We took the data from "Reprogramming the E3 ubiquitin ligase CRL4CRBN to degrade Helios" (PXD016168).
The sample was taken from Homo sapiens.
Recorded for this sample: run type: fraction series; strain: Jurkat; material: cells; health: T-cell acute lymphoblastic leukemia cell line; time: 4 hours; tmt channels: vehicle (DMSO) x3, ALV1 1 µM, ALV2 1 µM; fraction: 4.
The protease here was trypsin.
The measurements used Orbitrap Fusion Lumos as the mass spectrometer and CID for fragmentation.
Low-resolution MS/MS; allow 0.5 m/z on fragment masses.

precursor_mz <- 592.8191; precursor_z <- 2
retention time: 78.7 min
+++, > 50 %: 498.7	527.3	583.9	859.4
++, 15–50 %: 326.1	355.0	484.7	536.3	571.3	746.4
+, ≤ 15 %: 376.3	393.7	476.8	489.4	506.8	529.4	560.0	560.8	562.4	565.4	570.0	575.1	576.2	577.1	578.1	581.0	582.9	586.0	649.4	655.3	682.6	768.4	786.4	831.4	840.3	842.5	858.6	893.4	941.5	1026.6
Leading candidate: [TMT6plex]-DLAGC[Carbamidomethyl]IHGL (0.99)
PTMs: a TMT 6/10/11-plex tag on the N-terminus and carbamidomethylation on C5; Molecular formula: C48[13C]4H86N13[15N]O15S; Theoretical neutral mass: 1183.6222 Da; Matched intensity: 56%; Cleavages seen: 6 of 8; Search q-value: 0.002; Source protein: Isocitrate dehydrogenase [NADP], mitochondrial (IDH2, P48735); Protein positions: 414-422; Measured neutral mass: 1183.624 Da; Cleavage: one end was not made by the enzyme
Peaks accounted for: 326.1 is y3; 498.7 is b7²⁺; 527.3 is b8²⁺; 529.4 is b3; 583.9 is prec-H2O²⁺; 746.4 is b5; 831.4 is a6; 840.3 is y8; 859.4 is b6